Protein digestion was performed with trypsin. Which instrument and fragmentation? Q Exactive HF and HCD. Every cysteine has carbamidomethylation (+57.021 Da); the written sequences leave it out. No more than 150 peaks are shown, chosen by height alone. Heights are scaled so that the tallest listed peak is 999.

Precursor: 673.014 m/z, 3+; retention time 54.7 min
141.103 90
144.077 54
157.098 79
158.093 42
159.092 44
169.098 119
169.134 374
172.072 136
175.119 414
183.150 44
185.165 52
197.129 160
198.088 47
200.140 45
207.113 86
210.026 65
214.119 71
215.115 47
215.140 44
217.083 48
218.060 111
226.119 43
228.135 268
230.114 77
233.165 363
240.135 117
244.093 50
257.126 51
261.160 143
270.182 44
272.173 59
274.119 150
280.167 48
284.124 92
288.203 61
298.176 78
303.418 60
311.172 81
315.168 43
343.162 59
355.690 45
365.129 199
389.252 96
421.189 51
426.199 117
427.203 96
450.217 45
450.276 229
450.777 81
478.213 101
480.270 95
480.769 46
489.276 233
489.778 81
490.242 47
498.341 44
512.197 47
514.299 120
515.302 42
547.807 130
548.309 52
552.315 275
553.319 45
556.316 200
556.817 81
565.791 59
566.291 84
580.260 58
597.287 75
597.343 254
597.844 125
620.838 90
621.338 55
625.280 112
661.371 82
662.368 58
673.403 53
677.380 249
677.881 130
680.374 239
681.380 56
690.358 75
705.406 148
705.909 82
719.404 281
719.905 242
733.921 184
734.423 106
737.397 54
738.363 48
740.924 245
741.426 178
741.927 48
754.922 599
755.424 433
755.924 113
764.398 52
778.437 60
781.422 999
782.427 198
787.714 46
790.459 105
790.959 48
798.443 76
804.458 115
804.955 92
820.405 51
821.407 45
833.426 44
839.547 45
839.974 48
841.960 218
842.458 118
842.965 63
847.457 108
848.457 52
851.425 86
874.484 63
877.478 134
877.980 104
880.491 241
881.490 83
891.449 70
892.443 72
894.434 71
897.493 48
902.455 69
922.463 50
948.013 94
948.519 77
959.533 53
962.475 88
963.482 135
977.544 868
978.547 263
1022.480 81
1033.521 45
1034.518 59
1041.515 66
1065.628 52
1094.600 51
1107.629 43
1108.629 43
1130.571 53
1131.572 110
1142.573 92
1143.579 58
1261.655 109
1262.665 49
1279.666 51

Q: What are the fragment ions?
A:
- 175.119: y1
- 288.203: y2
- 389.252: y3
- 552.315: y4
- 680.374: y5
- 781.422: y6
- 880.491: y7
- 977.544: y8
- 489.276: y8^2+
- 1279.666: y12
- 261.160: b2
- 478.213: b4
- 625.280: b5
- 738.363: b6
- 158.093: y1-NH3
- 764.398: y6-NH3
- 959.533: y8-H2O
- 480.270: y8-H2O^2+
- 1261.655: y12-H2O
- 1022.480: b10-H2O
- 233.165: a2
- 450.217: a4
- 597.287: a5
- 280.167: int. TPV-H2O
- 298.176: int. TPV
- 315.168: int. IGSG
- 343.162: int. SGTP
- 365.129: int. FGC
- 421.189: int. CFI
- 512.197: int. FGCF
- 480.769: y8-H2O^2+ iso1
- 489.778: y8^2+ iso1
- 553.319: y4 iso1
- 681.380: y5 iso1
- 782.427: y6 iso1
- 881.490: y7 iso1
- 978.547: y8 iso1
- 1262.665: y12-H2O iso1

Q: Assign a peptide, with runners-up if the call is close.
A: LFGCFIGSGTPVTQYTIR (firm)